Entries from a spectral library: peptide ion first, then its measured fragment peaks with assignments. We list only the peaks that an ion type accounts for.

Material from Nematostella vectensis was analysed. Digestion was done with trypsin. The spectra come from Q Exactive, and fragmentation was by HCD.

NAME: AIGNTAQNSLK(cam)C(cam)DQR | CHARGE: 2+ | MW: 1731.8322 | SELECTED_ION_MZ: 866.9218
#m/z (Th) | Abundance | assignment
157.133 | 28 | a2
172.070 | 2 | internal-GN
175.119 | 17 | y1
185.128 | 13 | b2
198.089 | 2 | internal-NT-H2O
216.097 | 6 | internal-NT
242.149 | 3 | b3
243.109 | 2 | internal-QN
255.108 | 6 | internal-GNT-H2O
273.121 | 11 | internal-GNT
286.148 | 3 | y2-NH3
303.177 | 100 | y2
344.156 | 4 | internal-GNTA
356.192 | 2 | b4
415.191 | 3 | internal-NTAQ
418.202 | 10 | y3
439.227 | 4 | b5-H2O
457.236 | 4 | b5
500.279 | 3 | a6
510.266 | 3 | b6-H2O
511.253 | 8 | b6-NH3
528.277 | 3 | b6
578.233 | 29 | y4
594.768 | 3 | y9-NH3++
638.315 | 2 | b7-H2O
638.808 | 6 | y10++
639.301 | 7 | b7-NH3
680.324 | 3 | y11-H2O++
689.323 | 8 | y11++
746.338 | 8 | y12++
753.343 | 3 | b8-NH3
763.348 | 23 | y5
765.844 | 3 | y13-H2O++
766.355 | 12 | y13-NH3++
774.864 | 25 | y13++
831.402 | 4 | y14++
840.379 | 3 | b9-NH3
857.916 | 8 | prec-H2O++
858.407 | 22 | prec-NH3++
858.908 | 27 | prec-NH3++ M+1
876.439 | 12 | y6
963.465 | 23 | y7
1077.513 | 30 | y8
1187.550 | 3 | y9-H2O
1188.547 | 7 | y9-NH3
1205.569 | 26 | y9
1259.574 | 3 | y10-NH3
1276.603 | 22 | y10
1377.643 | 7 | y11
1430.660 | 10 | b13
1491.675 | 2 | y12
1548.720 | 4 | y13
Confidence in the match: very likely

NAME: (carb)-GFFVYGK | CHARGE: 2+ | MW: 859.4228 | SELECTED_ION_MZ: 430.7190
#m/z (Th) | Abundance | assignment
72.082 | 4 | immonium V
73.040 | 2 | a1
84.081 | 4 | immonium K-NH3
101.035 | 7 | b1
120.081 | 100 | immonium F
129.102 | 9 | y1-H2O
130.086 | 2 | y1-NH3
136.076 | 13 | immonium Y
147.113 | 9 | y1
186.124 | 4 | y2-H2O
204.135 | 18 | y2
219.149 | 3 | internal-FV-CO
247.144 | 3 | internal-FV
248.103 | 9 | b2
307.172 | 2 | y5++
367.197 | 22 | y3
395.171 | 4 | b3
466.266 | 11 | y4
613.334 | 16 | y5
Confidence in the match: very likely